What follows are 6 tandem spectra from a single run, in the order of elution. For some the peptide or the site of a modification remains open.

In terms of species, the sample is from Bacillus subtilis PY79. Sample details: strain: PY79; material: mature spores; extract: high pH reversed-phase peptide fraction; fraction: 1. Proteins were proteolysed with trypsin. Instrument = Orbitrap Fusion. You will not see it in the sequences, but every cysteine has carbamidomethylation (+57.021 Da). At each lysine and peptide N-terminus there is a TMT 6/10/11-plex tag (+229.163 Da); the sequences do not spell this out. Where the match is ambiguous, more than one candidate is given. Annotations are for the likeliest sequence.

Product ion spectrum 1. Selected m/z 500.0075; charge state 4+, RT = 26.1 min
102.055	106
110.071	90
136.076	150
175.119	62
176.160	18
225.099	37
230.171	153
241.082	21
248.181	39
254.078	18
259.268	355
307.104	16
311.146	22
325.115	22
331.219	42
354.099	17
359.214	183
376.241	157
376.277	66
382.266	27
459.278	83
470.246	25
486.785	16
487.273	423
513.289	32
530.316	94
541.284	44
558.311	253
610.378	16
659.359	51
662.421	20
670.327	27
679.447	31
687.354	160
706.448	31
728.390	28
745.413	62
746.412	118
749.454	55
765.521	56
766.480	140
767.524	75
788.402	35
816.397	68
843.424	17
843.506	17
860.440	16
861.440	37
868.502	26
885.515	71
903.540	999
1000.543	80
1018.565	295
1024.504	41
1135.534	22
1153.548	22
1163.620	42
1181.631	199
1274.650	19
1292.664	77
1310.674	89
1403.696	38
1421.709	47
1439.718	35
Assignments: {"y1+ +R": 175.119, "y3+ +FK": 679.447, "y4+ +S": 766.480, "y5+ +H": 903.540, "y6+ +N[Deamidated]": 1018.565, "y7+ +Y": 1181.631, "y8+ +E": 1310.674, "y9+ +E": 1439.718, "b1+ +E": 359.214, "b2+ +Q": 487.273, "b3+ +A": 558.311, "b4+ +E": 687.354, "b5+ +E": 816.397, "y3-NH3+": 662.421, "y4-NH3+": 749.454, "y7-H2O+": 1163.620, "y8-H2O+": 1292.664, "y9-H2O+": 1421.709, "b2-NH3+": 470.246, "b3-NH3+": 541.284, "b4-NH3+": 670.327, "a1+": 331.219, "a2+": 459.278, "a3+": 530.316, "a4+": 659.359, "a5+": 788.402, "HS internal": 225.099, "imm E": 102.055, "imm H": 110.071, "imm Y": 136.076, "whole tag": 230.171}
Suggested sequence: EQAEEYN[Deamidated]HSFKR
Match probability: 99%
Chemical formula: C82[13C]8H135N21[15N]2O28; Bond coverage: 10 of 11; Protein match: Endoribonuclease YbeY (ybeY, P46347); Stretches of unproven order: F10-K11

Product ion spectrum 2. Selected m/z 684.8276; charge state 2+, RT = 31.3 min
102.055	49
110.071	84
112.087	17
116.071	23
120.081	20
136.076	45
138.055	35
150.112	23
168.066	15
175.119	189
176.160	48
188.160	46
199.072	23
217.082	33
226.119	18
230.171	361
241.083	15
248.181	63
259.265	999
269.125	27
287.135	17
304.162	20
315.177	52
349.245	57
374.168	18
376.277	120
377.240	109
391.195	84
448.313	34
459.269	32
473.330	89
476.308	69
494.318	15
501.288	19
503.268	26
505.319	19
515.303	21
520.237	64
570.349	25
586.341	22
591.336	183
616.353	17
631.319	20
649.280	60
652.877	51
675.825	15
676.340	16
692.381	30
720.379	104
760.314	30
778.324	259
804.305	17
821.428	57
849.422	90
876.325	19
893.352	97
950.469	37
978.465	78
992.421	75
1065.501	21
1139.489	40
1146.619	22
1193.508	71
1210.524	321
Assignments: {"y1+ +R": 175.119, "y2+ +E": 304.162, "y3+ +S": 391.195, "y4+ +E": 520.237, "y5+ +E": 649.280, "y6+ +E": 778.324, "y7+ +N[Deamidated]": 893.352, "y8+ +V": 992.421, "b1+ +F": 377.240, "b2+ +V": 476.308, "b3+ +N[Deamidated]": 591.336, "b4+ +E": 720.379, "b5+ +E": 849.422, "b6+ +E": 978.465, "b7+ +S": 1065.501, "y2-NH3+": 287.135, "y3-NH3+": 374.168, "y6-H2O+": 760.314, "y7-NH3+": 876.325, "a1+": 349.245, "a2+": 448.313, "a4+": 692.381, "a5+": 821.428, "a6+": 950.469, "prec-H2O++": 675.825, "imm E": 102.055, "imm R-NH3": 112.087, "imm F": 120.081, "whole tag": 230.171}
Suggested sequence: FVN[Deamidated]EEESER
Match probability: 99%
Chemical formula: C55[13C]4H90N13[15N]O23; Bond coverage: 8 of 8; Protein match: Arginine--tRNA ligase (argS, P46906); Stretches of unproven order: none

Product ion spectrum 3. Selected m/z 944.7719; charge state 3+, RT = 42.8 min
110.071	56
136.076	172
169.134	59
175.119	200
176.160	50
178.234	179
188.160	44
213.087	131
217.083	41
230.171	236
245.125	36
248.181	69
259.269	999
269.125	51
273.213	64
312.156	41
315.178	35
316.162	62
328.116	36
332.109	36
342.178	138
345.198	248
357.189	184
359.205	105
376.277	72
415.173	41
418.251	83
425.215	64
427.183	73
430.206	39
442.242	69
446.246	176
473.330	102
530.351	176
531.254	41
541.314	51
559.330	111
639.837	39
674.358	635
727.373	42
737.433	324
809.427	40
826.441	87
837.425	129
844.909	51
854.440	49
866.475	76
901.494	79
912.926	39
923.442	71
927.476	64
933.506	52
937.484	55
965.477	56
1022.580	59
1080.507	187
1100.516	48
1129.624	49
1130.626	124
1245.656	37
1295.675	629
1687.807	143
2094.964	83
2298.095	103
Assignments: {"y1+ +R": 175.119, "y3+ +PS": 359.205, "b1+ +D": 345.198, "b2+ +T": 446.246, "b3+ +I": 559.330, "b4+ +D": 674.358, "b5+ +Y": 837.425, "b6+ +Q": 965.477, "b7+ +D": 1080.507, "y2-NH3+": 245.125, "y3-NH3+": 342.178, "y4-CH4SO+": 442.242, "y7-CH4SO+": 737.433, "y8-CH4SO+": 866.475, "y9-CH4SO+": 1022.580, "y12-CH4SO+": 1295.675, "y15-CH4SO+": 1687.807, "b3-H2O+": 541.314, "a2+": 418.251, "a5+": 809.427, "a6+": 937.484, "GSER internal": 430.206, "imm Y": 136.076, "whole tag": 230.171}
Suggested sequence: DTIDYQDNYDGSEREPVVM[Oxidation]PSR at M+1
Match probability: 90%
Chemical formula: C116[13C]4H184N31[15N]O45S; Bond coverage: 9 of 21; Protein match: DNA gyrase subunit A (gyrA, P05653); Stretches of unproven order: N8-M19, P20-S21

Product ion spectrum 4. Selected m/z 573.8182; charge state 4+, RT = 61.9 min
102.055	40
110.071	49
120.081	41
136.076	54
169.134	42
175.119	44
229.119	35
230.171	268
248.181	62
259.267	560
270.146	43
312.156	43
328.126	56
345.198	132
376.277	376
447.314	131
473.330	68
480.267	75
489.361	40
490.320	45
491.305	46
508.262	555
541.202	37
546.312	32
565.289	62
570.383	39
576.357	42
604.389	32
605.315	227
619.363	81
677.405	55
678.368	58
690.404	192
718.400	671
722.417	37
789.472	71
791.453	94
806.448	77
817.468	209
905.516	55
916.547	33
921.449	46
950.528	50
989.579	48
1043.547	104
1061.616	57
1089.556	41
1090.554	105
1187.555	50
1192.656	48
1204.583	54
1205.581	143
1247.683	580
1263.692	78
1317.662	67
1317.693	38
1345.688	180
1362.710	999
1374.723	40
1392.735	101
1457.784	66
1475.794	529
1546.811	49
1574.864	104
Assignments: {"y1+ +K": 376.277, "y2+ +A": 447.314, "y3+ +E": 576.357, "y4+ +T": 677.405, "y5+ +E": 806.448, "y6+ +V": 905.516, "y7+ +R": 1061.616, "y9+ +GE": 1247.683, "y10+ +N[Deamidated]": 1362.710, "y11+ +I": 1475.794, "y12+ +V": 1574.864, "b1+ +D": 345.198, "b2+ +Y": 508.262, "b3+ +P": 605.315, "b4+ +L": 718.400, "b5+ +V": 817.468, "y10-NH3+": 1345.688, "y11-H2O+": 1457.784, "a2+": 480.267, "a4+": 690.404, "a5+": 789.472, "IN[Deamidated] internal": 229.119, "imm E": 102.055, "imm Y": 136.076, "whole tag": 230.171}
Suggested sequence: DYPLVIN[Deamidated]GERVETEAK
Match probability: 95%
Chemical formula: C96[13C]8H168N22[15N]2O33; Bond coverage: 14 of 15; Protein match: 1-pyrroline-5-carboxylate dehydrogenase 2 (putC, P94391); Stretches of unproven order: G8-E9

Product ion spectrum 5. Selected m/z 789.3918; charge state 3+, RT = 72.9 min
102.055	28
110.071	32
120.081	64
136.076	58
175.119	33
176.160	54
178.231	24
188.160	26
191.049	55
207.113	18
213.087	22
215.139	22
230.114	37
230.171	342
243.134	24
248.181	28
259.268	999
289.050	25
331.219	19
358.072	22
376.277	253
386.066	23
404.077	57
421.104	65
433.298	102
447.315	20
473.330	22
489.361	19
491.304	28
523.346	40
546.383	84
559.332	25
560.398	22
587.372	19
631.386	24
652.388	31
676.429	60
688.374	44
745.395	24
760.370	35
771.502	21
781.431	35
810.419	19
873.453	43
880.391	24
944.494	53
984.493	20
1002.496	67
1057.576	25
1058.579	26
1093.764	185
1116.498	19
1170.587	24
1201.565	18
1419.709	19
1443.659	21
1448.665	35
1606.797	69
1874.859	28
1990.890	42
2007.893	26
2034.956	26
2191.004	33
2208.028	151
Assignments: {"y1+ +K": 376.277, "y2+ +D": 491.304, "y5+ +GFD": 810.419, "y12+": 1606.797, "b1+ +T": 331.219, "b5+": 760.370, "b11+": 1443.659, "b16+": 1990.890, "imm E": 102.055, "imm F": 120.081, "imm Y": 136.076, "whole tag": 230.171}
Suggested sequence: TAENDGYEAIQLGFDDK plus a sodium ion in place of a proton (+21.982 Da), site not determined
Match probability: 40%

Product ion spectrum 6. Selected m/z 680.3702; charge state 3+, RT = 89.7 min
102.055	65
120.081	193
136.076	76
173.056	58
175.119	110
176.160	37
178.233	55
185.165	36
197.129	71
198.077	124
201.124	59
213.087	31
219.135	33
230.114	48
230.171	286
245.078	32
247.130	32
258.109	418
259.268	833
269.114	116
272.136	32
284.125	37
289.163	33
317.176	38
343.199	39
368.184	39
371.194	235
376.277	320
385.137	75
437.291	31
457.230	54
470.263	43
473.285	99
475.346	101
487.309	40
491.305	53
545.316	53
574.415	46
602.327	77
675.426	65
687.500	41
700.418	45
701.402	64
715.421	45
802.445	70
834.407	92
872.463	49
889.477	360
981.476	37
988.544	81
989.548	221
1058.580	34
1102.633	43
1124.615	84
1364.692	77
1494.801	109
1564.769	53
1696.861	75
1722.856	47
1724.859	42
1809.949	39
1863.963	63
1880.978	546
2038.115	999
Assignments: {"y1+ +K": 376.277, "y2+ +V": 475.346, "y4+ +AE": 675.426, "y7+ +AQD": 989.548, "y8+ +L": 1102.633, "y12+": 1494.801, "y14+ +SD": 1696.861, "b3+ +LSD": 545.316, "b5+ +AV": 715.421, "b11+": 1364.692, "b13+ +AE": 1564.769, "imm E": 102.055, "whole tag": 230.171}
Suggested sequence: LSDAVAELAQDAEVK plus a sodium ion in place of a proton (+21.982 Da), site not determined
Match probability: 90%
Protein match: Uncharacterized metallophosphoesterase YunD (yunD, O32133)